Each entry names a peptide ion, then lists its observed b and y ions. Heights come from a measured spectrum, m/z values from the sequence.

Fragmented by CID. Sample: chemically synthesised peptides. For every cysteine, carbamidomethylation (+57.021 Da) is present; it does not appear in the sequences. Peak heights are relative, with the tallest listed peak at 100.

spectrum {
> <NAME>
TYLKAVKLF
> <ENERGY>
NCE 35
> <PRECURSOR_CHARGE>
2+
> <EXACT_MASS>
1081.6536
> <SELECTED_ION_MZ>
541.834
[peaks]
166.086[7.0] = y1
265.118[54.0] = b2
279.170[29.0] = y2
353.237[3.0] = y6²⁺
378.202[15.0] = b3
402.753[3.0] = b7²⁺
407.265[20.0] = y3
409.779[35.0] = y7²⁺
459.295[100.0] = b8²⁺
491.310[13.0] = y8²⁺
506.334[19.0] = y4
577.371[44.0] = y5
676.403[42.0] = b6
705.466[49.0] = y6
804.498[29.0] = b7
818.550[56.0] = y7
917.582[15.0] = b8
}

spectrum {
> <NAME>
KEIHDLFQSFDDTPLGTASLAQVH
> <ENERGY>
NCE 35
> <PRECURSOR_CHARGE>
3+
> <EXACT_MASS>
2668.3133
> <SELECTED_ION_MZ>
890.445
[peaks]
255.145[1.0] = y2
371.229[1.0] = b3
383.204[3.0] = y3
454.241[11.0] = y4
506.267[2.0] = b8²⁺
508.288[4.0] = b4
547.304[24.0] = y11²⁺
549.783[3.0] = b9²⁺
567.325[7.0] = y5
597.828[5.0] = y12²⁺
623.315[10.0] = b5
654.357[22.0] = y6
655.341[8.0] = y13²⁺
680.830[16.0] = b11²⁺
712.854[2.0] = y14²⁺
725.394[20.0] = y7
736.399[8.0] = b6
738.344[17.0] = b12²⁺
786.389[3.0] = y15²⁺
788.868[100.0] = b13²⁺
826.442[17.0] = y8
829.905[4.0] = y16²⁺
837.394[12.0] = b14²⁺
883.463[3.0] = y9
922.447[25.0] = b16²⁺
967.468[5.0] = y18²⁺
972.971[25.0] = b17²⁺
996.547[10.0] = y10
1008.489[31.0] = b18²⁺
1011.526[11.0] = b8
1024.010[3.0] = y19²⁺
1052.005[13.0] = b19²⁺
1081.524[2.0] = y20²⁺
1093.600[75.0] = y11
1098.558[4.0] = b9
1108.547[22.0] = b20²⁺
1144.066[20.0] = b21²⁺
1150.053[4.0] = y21²⁺
1194.648[10.0] = y12
1206.595[4.0] = y22²⁺
1208.095[6.0] = b22²⁺
1245.626[3.0] = b10
1257.629[28.0] = b23²⁺
1271.116[1.0] = y23²⁺
1309.675[6.0] = y13
1360.653[3.0] = b11
1424.702[4.0] = y14
1475.680[5.0] = b12
1576.728[16.0] = b13
}

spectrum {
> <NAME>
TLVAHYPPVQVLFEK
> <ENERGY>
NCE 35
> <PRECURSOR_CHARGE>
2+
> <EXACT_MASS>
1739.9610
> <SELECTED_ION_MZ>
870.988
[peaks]
423.224[3.0] = y3
522.303[10.0] = b5
536.308[3.0] = y4
553.803[2.0] = b10²⁺
603.338[4.0] = b11²⁺
635.376[3.0] = y5
659.880[2.0] = b12²⁺
678.869[8.0] = y11²⁺
685.367[50.0] = b6
714.388[7.0] = y12²⁺
763.435[4.0] = y6
782.420[2.0] = b7
797.935[2.0] = b14²⁺
862.503[10.0] = y7
959.556[3.0] = y8
978.541[2.0] = b9
1056.609[100.0] = y9
1106.599[3.0] = b10
1205.668[4.0] = b11
1219.672[23.0] = y10
1318.752[4.0] = b12
1356.731[6.0] = y11
1427.768[1.0] = y12
1465.820[2.0] = b13
1594.863[1.0] = b14
}

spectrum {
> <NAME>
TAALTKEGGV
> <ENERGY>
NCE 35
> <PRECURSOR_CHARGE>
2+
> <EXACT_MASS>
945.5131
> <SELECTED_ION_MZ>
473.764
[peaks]
173.092[32.0] = b2
232.129[1.0] = y3
244.129[43.0] = b3
245.137[4.0] = y5²⁺
357.213[30.0] = b4
358.203[5.0] = b7²⁺
361.172[3.0] = y4
387.721[9.0] = y8²⁺
415.224[1.0] = b9²⁺
423.240[3.0] = y9²⁺
458.261[8.0] = b5
489.267[26.0] = y5
586.356[3.0] = b6
590.314[100.0] = y6
703.398[45.0] = y7
715.398[4.0] = b7
772.420[3.0] = b8
774.436[95.0] = y8
829.441[4.0] = b9
845.473[1.0] = y9
}

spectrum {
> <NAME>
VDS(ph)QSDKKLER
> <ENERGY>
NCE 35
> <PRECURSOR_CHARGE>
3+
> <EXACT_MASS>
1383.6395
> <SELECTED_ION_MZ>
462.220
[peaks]
175.119[5.0] = y1
209.126[1.0] = y3²⁺
215.103[19.0] = b2
273.174[7.0] = y4²⁺
304.162[5.0] = y2
337.221[100.0] = y5²⁺
382.101[4.0] = b3
394.735[6.0] = y6²⁺
417.246[21.0] = y3
420.660[2.0] = b7²⁺
438.251[18.0] = y7²⁺
484.708[7.0] = b8²⁺
502.280[11.0] = y8²⁺
510.160[3.0] = b4
541.250[2.0] = b9²⁺
545.341[14.0] = y4
585.779[54.0] = y9²⁺
597.192[3.0] = b5
605.771[6.0] = b10²⁺
643.293[33.0] = y10²⁺
673.436[2.0] = y5
712.219[17.0] = b6
840.313[2.0] = b7
}

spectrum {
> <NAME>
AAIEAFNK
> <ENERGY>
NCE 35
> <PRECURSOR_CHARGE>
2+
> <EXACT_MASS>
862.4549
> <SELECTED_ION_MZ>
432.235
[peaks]
143.081[9.0] = b2
147.113[2.0] = y1
256.166[13.0] = b3
261.156[6.0] = y2
361.198[100.0] = y6²⁺
385.208[13.0] = b4
396.716[6.0] = y7²⁺
408.224[16.0] = y3
456.245[9.0] = b5
479.261[27.0] = y4
603.314[6.0] = b6
608.304[52.0] = y5
717.357[3.0] = b7
721.388[44.0] = y6
792.425[3.0] = y7
}

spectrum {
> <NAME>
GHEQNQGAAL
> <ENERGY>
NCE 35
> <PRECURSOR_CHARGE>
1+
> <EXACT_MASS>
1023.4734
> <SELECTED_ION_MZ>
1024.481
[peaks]
324.130[1.0] = b3
452.189[7.0] = b4
459.256[1.0] = y5
566.232[10.0] = b5
573.299[3.0] = y6
694.290[34.0] = b6
701.358[4.0] = y7
751.312[12.0] = b7
822.349[66.0] = b8
830.400[4.0] = y8
893.386[100.0] = b9
967.459[1.0] = y9
}

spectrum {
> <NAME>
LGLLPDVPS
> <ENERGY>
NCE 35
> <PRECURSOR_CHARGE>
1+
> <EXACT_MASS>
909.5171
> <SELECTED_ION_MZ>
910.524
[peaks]
284.197[1.0] = b3
397.281[4.0] = b4
514.251[22.0] = y5
609.361[4.0] = b6
627.335[3.0] = y6
708.429[100.0] = b7
805.482[10.0] = b8
}

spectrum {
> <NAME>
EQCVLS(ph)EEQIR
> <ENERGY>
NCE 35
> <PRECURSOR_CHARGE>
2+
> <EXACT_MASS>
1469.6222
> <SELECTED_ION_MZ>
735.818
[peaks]
258.108[5.0] = b2
288.203[23.0] = y2
416.262[29.0] = y3
418.139[8.0] = b3
421.176[2.0] = y6²⁺
477.718[3.0] = y7²⁺
517.208[19.0] = b4
527.252[3.0] = y8²⁺
545.304[33.0] = y4
607.268[42.0] = y9²⁺
630.292[23.0] = b5
671.297[33.0] = y10²⁺
674.347[16.0] = y5
841.345[100.0] = y6
926.333[4.0] = b7
954.429[58.0] = y7
1053.498[14.0] = y8
1055.375[2.0] = b8
1183.434[2.0] = b9
1213.528[10.0] = y9
1296.518[6.0] = b10
}

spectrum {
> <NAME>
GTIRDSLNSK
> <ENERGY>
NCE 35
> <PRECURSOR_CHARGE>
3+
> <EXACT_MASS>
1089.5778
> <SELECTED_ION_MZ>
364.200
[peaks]
147.113[1.7] = y1
159.076[11.7] = b2
214.634[3.3] = b4²⁺
272.160[1.7] = b3
274.656[1.7] = y5²⁺
315.664[3.3] = b6²⁺
332.169[5.0] = y6²⁺
348.188[18.3] = y3
372.206[6.7] = b7²⁺
410.220[13.3] = y7²⁺
428.262[3.3] = b4
429.227[1.7] = b8²⁺
461.272[8.3] = y4
466.762[100.0] = y8²⁺
472.743[6.7] = b9²⁺
517.285[1.7] = y9²⁺
543.289[1.7] = b5
548.304[1.7] = y5
}

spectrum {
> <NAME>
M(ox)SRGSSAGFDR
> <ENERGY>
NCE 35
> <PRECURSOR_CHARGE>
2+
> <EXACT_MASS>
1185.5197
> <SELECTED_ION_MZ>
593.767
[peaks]
175.119[28.0] = y1
235.075[2.0] = b2
290.146[3.0] = y2
391.176[7.0] = b3
437.214[2.0] = y3
448.197[2.0] = b4
449.198[1.0] = b9²⁺
476.733[8.0] = y9²⁺
494.236[13.0] = y4
506.711[2.0] = b10²⁺
520.249[6.0] = y10²⁺
535.229[6.0] = b5
565.273[8.0] = y5
622.261[5.0] = b6
652.305[11.0] = y6
693.298[9.0] = b7
739.337[6.0] = y7
750.320[9.0] = b8
796.358[42.0] = y8
897.388[14.0] = b9
1012.415[100.0] = b10
}